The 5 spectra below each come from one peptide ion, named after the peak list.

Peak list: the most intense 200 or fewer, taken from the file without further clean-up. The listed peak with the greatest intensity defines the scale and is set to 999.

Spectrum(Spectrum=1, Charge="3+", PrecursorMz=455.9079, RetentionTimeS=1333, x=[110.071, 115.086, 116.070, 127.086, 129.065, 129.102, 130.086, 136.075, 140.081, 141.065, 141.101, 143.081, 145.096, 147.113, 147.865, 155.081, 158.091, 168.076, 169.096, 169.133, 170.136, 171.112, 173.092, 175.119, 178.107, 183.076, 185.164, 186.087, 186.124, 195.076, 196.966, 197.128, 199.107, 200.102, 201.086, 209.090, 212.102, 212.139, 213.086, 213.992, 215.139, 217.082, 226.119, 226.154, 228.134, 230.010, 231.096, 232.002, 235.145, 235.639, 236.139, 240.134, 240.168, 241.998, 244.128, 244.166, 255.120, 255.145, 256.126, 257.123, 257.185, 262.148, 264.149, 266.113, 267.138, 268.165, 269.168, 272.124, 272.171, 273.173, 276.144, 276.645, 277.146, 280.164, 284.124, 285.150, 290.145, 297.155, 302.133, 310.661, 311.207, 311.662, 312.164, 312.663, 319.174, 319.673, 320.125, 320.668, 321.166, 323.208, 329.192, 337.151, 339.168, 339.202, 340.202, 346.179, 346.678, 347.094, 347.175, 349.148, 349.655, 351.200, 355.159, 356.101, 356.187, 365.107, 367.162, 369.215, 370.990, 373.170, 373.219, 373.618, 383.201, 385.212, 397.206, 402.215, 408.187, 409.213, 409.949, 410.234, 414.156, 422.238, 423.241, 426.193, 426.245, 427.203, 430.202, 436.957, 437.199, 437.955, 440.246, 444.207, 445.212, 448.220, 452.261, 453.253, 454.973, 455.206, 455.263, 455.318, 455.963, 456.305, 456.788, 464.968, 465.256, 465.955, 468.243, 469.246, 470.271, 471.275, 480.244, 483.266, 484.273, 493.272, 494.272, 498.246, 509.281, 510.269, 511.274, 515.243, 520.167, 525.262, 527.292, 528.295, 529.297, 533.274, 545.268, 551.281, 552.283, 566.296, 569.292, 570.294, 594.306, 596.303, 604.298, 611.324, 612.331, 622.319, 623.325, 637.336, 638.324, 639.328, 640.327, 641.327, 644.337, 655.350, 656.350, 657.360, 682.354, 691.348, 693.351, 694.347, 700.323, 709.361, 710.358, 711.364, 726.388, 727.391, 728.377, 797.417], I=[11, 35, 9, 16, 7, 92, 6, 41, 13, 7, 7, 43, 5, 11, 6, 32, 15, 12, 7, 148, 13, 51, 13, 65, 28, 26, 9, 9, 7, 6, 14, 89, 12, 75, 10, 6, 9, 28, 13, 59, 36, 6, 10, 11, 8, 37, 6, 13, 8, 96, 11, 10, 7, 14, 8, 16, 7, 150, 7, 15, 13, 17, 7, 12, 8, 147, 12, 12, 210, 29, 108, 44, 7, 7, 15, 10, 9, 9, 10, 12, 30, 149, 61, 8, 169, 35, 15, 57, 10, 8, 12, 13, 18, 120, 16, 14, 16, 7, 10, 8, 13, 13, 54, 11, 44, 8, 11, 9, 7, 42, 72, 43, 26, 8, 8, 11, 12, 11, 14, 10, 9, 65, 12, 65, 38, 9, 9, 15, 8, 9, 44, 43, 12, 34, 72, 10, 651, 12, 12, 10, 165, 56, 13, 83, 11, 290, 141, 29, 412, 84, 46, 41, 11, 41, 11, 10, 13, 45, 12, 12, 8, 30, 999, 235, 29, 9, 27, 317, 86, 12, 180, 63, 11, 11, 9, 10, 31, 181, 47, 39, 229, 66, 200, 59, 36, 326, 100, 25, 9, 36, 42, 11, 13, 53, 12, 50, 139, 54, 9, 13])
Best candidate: PVAAETAAQGPTPR
Estimated confidence: confident
Explained peaks: 527.29: y5, 470.27: y4, 655.35: y6, 551.28: b6-H2O, 528.30: y5 iso1, 638.32: y6-NH3, 272.17: y2, 640.33: b7, 622.32: b7-H2O, 569.29: b6, 319.17: y6-H2O++, 255.15: y2-NH3, 169.13: a2, 268.17: b3, 468.24: b5, 726.39: y7, 339.20: b4, 656.35: y6 iso1, 235.64: y4++, 197.13: b2, 552.28: b6-H2O iso1, 471.28: y4 iso1, 200.10: internal-AQ, 452.26: y4-H2O, 373.22: y3, 639.33: y6-NH3 iso1, 175.12: y1, 570.29: b6 iso1, 641.33: b7 iso1, 727.39: y7 iso1, 709.36: y7-NH3, 171.11: internal-VA, 711.36: b8, 623.33: b7-H2O iso1, 510.27: y5-NH3, 440.25: a5, 143.08: internal-AA, 693.35: b8-H2O, 373.17: internal-AAET, 637.34: y6-H2O, 319.67: y6-H2O++ iso1, 115.09: internal-AA-CO, 155.08: internal-GP, 612.33: a7, 311.21: a4, 469.25: b5 iso1, 529.30: y5 iso2, 273.17: y2 iso1, 178.11: y3-H2O++, 183.08: internal-AE-H2O, 340.20: b4 iso1, 127.09: internal-GP-CO, 257.12: internal-AQG, 284.12: internal-AET-H2O, 158.09: y1-NH3, 213.09: internal-ET-H2O, 797.42: y8, 170.14: a2 iso1, 173.09: internal-TA, 509.28: y5-H2O, 511.27: y5-NH3 iso1, 269.17: b3 iso1, 272.12: internal-AAE, 199.11: internal-PT, 710.36: y7-NH3 iso1, 236.14: y4++ iso1, 302.13: internal-AET, 201.09: internal-AE, 226.12: internal-TAA-H2O, 186.09: internal-QG, 244.13: internal-TAA, 256.13: internal-GPT, 264.15: y5++, 240.17: a3, 231.10: internal-ET, 145.10: internal-TA-CO

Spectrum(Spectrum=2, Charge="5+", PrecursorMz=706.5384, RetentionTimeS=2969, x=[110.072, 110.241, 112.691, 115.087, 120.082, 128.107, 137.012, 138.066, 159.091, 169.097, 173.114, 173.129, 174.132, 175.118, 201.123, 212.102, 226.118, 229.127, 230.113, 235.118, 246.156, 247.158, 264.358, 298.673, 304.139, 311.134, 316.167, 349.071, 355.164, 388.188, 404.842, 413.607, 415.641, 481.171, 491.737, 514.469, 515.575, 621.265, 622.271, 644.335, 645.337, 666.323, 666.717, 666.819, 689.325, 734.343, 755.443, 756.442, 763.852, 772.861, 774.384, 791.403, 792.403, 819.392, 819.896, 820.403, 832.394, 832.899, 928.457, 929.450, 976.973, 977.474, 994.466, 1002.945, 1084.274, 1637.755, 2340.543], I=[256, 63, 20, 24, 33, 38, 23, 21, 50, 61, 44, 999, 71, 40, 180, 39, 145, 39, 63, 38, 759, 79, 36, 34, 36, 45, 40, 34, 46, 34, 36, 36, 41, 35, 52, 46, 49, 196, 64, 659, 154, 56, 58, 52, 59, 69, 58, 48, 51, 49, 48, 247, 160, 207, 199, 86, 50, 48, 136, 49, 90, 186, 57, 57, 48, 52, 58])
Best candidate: SLPQEEHIFTEQHPAFPQSPNWHFPVSDAR
Estimated confidence: fairly confident
Explained peaks: 173.13: a2, 246.16: y2, 644.34: y6, 110.07: imm(H), 791.40: y7, 819.39: y14++, 819.90: y14++ iso1, 621.27: internal-PQEEH, 977.47: y17++ iso1, 201.12: b2, 792.40: y7 iso1, 645.34: y6 iso1, 226.12: internal-PQ, 928.46: y8, 976.97: y17++, 820.40: y14++ iso2, 247.16: y2 iso1, 174.13: a2 iso1, 734.34: internal-PQEEHI, 622.27: internal-PQEEH iso1, 169.10: internal-PA, 1637.76: y14, 159.09: imm(W), 774.38: y7-NH3, 316.17: internal-PAF, 175.12: y1, 229.13: y2-NH3, 212.10: internal-PN, 235.12: internal-HP, 120.08: imm(F)

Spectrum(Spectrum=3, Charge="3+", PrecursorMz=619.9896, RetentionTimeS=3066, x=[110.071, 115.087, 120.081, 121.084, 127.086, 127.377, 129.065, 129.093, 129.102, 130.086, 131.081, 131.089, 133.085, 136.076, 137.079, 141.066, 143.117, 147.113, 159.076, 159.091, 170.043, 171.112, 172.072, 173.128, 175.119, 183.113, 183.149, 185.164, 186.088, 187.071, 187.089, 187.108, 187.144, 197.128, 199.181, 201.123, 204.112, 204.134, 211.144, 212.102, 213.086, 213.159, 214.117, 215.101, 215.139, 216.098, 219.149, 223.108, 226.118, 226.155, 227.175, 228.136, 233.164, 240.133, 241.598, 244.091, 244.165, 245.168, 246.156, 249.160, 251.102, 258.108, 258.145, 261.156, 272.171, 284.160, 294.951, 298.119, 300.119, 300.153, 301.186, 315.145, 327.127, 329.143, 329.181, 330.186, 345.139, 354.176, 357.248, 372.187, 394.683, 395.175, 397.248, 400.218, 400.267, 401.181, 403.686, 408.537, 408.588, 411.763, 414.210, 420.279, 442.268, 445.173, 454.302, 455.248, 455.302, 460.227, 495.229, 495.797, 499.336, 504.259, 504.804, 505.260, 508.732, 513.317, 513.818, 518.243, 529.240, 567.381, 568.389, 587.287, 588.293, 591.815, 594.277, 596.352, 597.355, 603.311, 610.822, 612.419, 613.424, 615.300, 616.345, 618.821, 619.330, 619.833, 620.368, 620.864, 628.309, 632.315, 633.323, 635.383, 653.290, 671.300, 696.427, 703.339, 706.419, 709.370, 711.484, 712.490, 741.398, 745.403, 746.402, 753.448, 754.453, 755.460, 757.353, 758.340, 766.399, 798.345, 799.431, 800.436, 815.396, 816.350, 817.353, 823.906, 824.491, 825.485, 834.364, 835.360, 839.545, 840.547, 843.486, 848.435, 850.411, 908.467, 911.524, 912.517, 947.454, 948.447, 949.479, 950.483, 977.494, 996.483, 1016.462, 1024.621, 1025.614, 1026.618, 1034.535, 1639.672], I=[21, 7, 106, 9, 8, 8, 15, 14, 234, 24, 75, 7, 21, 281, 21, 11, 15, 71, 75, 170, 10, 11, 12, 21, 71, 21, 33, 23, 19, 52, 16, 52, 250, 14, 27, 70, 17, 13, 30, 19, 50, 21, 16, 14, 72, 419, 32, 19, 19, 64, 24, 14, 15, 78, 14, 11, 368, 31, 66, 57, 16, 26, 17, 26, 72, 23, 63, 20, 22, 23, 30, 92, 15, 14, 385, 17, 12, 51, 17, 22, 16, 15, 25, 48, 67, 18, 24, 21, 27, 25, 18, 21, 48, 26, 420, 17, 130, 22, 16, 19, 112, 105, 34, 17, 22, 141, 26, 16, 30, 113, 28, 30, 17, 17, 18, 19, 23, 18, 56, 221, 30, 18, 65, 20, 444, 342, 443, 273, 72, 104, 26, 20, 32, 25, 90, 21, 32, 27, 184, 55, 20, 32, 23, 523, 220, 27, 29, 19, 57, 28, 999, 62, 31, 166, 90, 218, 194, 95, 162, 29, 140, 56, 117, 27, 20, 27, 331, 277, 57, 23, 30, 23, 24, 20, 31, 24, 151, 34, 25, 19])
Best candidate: EKNPDSYLSAGEIPLPK
Estimated confidence: confident
Explained peaks: 753.45: y7, 454.30: y4, 216.10: internal-SAG, 329.18: internal-LSAG, 244.17: y2, 911.52: y9, 136.08: imm(Y), 129.10: y1-H2O, 754.45: y7 iso1, 824.49: y8, 816.35: b7-H2O, 834.36: b7, 455.30: y4 iso1, 567.38: y5, 817.35: b7-H2O iso1, 696.43: y6, 240.13: b2-H2O, 147.11: y1, 226.16: y2-H2O, 947.45: b8, 354.18: b3-H2O, 653.29: b6-H2O, 1016.46: b9-H2O, 245.17: y2 iso1, 835.36: b7 iso1, 568.39: y5 iso1, 755.46: y7 iso2, 258.11: internal-AGE, 671.30: b6, 130.09: y1-NH3, 300.15: internal-GEI, 300.12: internal-PDS, 372.19: b3, 508.73: b9-H2O++, 137.08: imm(Y) iso1, 226.12: b4-H2O++, 357.25: y3, 258.15: b2, 330.19: internal-LSAG iso1, 327.13: internal-NPD, 345.14: internal-SAGE

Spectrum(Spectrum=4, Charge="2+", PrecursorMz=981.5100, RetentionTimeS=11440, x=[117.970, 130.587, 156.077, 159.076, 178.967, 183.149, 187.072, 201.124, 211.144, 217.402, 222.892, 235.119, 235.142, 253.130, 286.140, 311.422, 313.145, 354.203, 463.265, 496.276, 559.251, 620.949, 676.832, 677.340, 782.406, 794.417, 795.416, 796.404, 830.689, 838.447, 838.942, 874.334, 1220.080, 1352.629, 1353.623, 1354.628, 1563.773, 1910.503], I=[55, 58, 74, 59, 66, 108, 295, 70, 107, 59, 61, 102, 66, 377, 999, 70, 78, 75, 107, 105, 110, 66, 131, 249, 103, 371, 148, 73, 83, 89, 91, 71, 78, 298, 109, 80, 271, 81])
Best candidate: GEVLPLPEANFPSFPLPH with an M+1 precursor
Estimated confidence: fairly confident
Explained peaks: 286.14: b3, 253.13: y2, 794.42: y7, 187.07: b2, 795.42: y7 iso1, 676.83: y12++, 559.25: internal-PEANF, 183.15: internal-LP-CO, 463.27: y4, 211.14: internal-LP, 496.28: b5, 235.12: y2-H2O, 838.94: y15++ iso1, 838.45: y15++, 156.08: y1, 159.08: a2

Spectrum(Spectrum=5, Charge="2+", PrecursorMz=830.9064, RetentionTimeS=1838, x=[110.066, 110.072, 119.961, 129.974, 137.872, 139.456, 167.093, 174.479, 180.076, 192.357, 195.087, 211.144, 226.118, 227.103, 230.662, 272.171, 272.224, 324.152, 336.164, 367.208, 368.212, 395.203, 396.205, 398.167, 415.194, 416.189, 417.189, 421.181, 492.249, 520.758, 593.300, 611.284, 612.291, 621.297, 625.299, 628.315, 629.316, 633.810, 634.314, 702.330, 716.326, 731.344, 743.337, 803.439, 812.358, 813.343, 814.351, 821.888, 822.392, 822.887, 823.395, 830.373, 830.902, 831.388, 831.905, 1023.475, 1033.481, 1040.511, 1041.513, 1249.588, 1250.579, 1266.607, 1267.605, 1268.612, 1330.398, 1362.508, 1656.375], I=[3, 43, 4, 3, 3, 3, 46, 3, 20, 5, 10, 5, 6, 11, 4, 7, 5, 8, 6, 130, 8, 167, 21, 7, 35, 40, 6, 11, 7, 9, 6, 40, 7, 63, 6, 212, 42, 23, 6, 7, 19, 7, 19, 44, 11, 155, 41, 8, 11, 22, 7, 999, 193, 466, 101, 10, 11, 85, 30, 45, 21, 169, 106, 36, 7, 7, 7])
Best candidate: SLGHPEPLSN(deam)GRPQGN
Estimated confidence: fairly confident
Explained peaks: 628.32: y6, 830.90: precursor++, 1266.61: y12, 395.20: b4, 813.34: y8-NH3, 367.21: a4, 1267.61: y12 iso1, 1040.51: y10, 621.30: b6, 167.09: internal-GH-CO, 1249.59: y12-NH3, 110.07: imm(H), 629.32: y6 iso1, 814.35: y8-NH3 iso1, 611.28: y6-NH3, 416.19: internal-SN(deam)GR, 1268.61: y12 iso2, 415.19: y4, 1041.51: y10 iso1, 633.81: y12++, 396.21: b4 iso1, 743.34: y7, 227.10: internal-PE, 812.36: y8-H2O, 1033.48: b10, 421.18: internal-GHPE, 822.39: precursor-NH3++, 1023.48: y10-NH3, 195.09: internal-GH, 520.76: y10++, 368.21: a4 iso1, 821.89: precursor-H2O++, 324.15: internal-PEP, 492.25: b5, 702.33: y13++, 612.29: y6-NH3 iso1, 398.17: y4-NH3, 625.30: y12-NH3++, 226.12: internal-PQ, 593.30: a6, 417.19: internal-SN(deam)GR iso1, 634.31: y12++ iso1, 211.14: internal-PL

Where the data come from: Sample from Homo sapiens. For these spectra the fragmentation method was HCD.